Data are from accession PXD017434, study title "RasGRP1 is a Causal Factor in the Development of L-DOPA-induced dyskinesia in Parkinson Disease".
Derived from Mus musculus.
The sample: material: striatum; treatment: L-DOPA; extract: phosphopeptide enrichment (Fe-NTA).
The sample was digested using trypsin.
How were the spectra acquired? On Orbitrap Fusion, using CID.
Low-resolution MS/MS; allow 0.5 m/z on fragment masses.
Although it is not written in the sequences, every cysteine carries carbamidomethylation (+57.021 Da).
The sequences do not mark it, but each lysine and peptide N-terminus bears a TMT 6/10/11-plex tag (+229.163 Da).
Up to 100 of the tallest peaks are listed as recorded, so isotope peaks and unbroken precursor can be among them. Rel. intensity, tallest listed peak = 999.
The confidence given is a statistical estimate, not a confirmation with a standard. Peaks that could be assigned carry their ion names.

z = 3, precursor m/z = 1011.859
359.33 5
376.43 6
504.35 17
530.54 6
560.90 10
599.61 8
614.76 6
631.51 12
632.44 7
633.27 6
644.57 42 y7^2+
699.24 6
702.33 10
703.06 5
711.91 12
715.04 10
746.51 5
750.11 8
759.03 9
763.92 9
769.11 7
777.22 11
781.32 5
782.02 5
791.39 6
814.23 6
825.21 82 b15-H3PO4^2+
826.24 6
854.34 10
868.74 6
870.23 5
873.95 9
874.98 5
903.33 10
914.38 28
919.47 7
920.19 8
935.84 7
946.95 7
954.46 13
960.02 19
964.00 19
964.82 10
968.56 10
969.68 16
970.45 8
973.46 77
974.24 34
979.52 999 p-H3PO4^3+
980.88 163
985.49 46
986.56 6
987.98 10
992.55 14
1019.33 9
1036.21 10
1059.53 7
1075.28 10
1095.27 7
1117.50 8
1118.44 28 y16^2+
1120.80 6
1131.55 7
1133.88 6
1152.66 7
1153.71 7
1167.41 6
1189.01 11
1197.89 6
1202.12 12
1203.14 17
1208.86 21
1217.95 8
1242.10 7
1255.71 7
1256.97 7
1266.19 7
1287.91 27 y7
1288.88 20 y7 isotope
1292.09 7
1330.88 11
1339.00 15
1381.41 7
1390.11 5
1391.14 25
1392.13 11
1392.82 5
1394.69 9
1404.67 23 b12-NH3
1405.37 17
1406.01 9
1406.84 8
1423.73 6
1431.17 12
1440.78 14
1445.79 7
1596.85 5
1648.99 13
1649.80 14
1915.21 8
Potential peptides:
  ENSAAPSPGRPQSAS(ph)PAKEEQK (possible)
  ENSAAPS(ph)PGRPQSASPAKEEQK (unlikely)
  ENSAAPSPGRPQS(ph)ASPAKEEQK (unlikely)
Source protein: Paralemmin-1 (Palm, Q9Z0P4) | Position in protein: 110-131